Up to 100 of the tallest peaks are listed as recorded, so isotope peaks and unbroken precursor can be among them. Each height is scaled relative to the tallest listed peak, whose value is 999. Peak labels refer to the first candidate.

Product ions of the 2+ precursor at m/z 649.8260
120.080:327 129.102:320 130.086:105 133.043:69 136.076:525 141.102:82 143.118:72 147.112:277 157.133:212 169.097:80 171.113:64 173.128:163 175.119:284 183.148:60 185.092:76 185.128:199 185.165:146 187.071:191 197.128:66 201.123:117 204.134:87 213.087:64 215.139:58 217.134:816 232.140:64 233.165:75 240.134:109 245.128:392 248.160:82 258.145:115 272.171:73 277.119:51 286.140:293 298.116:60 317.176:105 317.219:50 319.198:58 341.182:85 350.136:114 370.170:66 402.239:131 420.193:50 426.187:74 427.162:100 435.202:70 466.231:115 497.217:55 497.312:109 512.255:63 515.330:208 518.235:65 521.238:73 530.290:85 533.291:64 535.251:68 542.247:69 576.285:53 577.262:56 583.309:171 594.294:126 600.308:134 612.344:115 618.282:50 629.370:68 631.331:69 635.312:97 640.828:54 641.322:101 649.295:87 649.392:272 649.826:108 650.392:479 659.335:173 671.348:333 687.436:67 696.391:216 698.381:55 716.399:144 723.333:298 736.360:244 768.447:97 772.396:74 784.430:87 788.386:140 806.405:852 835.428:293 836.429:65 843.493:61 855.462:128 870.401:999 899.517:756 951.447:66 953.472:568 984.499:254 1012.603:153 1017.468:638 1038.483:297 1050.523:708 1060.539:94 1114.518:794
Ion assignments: y1 = 147.11; y2 = 248.16; y3 = 319.20; y4 = 466.23; y5 = 594.29; y6 = 723.33; y7 = 870.40; y8 = 1017.47; y9 = 1114.52; b2 = 185.13; y1-H2O = 129.10; y1-NH3 = 130.09; y5-CH4SO = 530.29; y5-H2O = 576.29; y5-NH3 = 577.26; y6-CH4SO = 659.34; y7-CH4SO = 806.41; y8-CH4SO = 953.47; y9-CH4SO = 1050.52; a2 = 157.13; prec-H2O^2 = 640.83; prec^2 = 649.83; internal PFFE = 521.24; internal PFFEQ = 649.30; imm(F) = 120.08
Match: IAPFFEQM(ox)ATK
Match confidence: 0.99
Alternative assignments: nothing close
Precursor error: -0.2 ppm; Explained intensity: 40%; Cleavages seen: 9 of 10; Protein match: Thioredoxin domain-containing protein (g.24038, A0A1B6GKS1); Neutral mass: 1297.637 Da

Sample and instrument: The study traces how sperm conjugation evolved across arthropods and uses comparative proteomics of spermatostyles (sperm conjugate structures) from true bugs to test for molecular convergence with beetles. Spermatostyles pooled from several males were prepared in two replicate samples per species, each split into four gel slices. Digestion was done with trypsin. MS instrument: Orbitrap Fusion Lumos.